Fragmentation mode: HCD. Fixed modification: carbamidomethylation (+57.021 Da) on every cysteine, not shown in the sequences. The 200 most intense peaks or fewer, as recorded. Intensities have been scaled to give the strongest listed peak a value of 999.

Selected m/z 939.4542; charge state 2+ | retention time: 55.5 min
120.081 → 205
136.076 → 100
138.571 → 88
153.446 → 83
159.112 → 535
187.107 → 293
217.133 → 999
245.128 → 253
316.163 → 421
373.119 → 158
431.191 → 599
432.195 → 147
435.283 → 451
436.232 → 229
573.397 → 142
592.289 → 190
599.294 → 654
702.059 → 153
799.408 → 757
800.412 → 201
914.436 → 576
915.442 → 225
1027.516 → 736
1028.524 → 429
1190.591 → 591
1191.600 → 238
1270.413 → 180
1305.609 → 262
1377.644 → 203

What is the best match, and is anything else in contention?
SVAPFADYLDSIYFNR
Chance of being right: 0.99

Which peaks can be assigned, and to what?
436.232	y3
599.294	y4
799.408	y6
914.436	y7
1027.516	y8
1190.591	y9
1305.609	y10
187.107	b2
159.112	a2
217.133	internal PF-CO
245.128	internal PF
316.163	internal APF
431.191	internal PFAD
120.081	imm. F
136.076	imm. Y
432.195	internal PFAD isotope
800.412	y6 isotope
915.442	y7 isotope
1028.524	y8 isotope
1191.600	y9 isotope